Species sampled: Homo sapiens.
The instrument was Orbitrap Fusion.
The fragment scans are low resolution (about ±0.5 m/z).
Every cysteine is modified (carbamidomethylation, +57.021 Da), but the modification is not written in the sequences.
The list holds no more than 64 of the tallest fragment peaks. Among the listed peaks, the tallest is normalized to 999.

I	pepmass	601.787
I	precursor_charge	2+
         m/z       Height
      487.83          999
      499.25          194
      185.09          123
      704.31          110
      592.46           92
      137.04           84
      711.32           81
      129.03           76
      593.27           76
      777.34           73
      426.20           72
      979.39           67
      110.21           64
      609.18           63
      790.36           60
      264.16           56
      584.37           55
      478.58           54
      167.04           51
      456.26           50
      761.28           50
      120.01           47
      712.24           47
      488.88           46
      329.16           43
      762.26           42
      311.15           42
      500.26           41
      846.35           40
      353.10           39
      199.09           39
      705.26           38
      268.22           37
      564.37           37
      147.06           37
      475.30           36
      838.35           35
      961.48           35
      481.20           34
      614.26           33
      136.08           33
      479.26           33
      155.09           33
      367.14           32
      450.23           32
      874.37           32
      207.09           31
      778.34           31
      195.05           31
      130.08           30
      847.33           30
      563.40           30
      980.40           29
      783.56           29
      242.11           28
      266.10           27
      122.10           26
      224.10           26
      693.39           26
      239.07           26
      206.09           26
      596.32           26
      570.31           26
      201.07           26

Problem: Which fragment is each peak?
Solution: {"y1 +R(+10)": 185.09, "y3 +GS": 329.16, "y5 +GI": 499.25, "y6 +D": 614.26, "y7 +Y": 777.34, "y9 +SD": 979.39, "b2 +GR(+10)": 224.10, "b4 +SD": 426.20, "b6 +YD": 704.31, "b7 +G": 761.28, "y1-H2O": 167.04, "y6-H2O": 596.32, "y9-H2O": 961.48, "b2-H2O": 206.09, "b2-NH3": 207.09, "a8": 846.35, "prec-H2O²⁺": 592.46, "immonium Y": 136.08, "y5 isotope": 500.26, "b6 isotope": 705.26, "y7 isotope": 778.34, "y9 isotope": 980.40}

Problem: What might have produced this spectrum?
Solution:
1. GR(+10)SDYDGIGSR(+10) - confident

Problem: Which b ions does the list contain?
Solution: b2, b4, b6 and b7.